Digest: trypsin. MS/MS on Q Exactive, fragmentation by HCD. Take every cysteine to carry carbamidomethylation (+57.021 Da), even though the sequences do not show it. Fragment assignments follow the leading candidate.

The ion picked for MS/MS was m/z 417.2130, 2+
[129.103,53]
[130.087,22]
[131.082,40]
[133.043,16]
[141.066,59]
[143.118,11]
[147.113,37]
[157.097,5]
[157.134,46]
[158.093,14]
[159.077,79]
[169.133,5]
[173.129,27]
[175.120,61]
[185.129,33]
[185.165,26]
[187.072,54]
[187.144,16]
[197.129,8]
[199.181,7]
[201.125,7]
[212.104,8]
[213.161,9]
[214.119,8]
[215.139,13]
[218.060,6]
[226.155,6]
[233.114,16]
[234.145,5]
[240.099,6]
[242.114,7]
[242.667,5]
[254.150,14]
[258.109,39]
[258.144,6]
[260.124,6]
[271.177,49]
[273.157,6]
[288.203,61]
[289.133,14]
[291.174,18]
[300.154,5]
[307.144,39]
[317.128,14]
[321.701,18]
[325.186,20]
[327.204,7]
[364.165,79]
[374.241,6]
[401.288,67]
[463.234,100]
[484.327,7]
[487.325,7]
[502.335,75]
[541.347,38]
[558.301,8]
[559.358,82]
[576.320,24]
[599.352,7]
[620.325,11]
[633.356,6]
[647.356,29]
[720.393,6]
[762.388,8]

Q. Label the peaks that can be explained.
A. 129.103 y1-H2O+, 130.087 y1-NH3+, 133.043 Imm-C(cam), 147.113 y1+, 159.077 a2+, 187.072 b2+, 240.099 b3-H2O+, 258.109 b3+, 289.133 y2-H2O+, 300.154 int. DAI, 307.144 y2+, 317.128 int. VGC, 364.165 y3+, 463.234 y4+, 576.320 y5+, 647.356 y6+, 762.388 y7+

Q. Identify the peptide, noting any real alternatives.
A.
#1 ADAIVGCK - high

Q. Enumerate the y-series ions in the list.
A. y1, y2, y3, y4, y5, y6 and y7.

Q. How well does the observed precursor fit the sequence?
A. m/z calculated: 417.2129. Resulting error: +0.2 ppm.

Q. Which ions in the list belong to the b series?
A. b2 and b3.

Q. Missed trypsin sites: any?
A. No.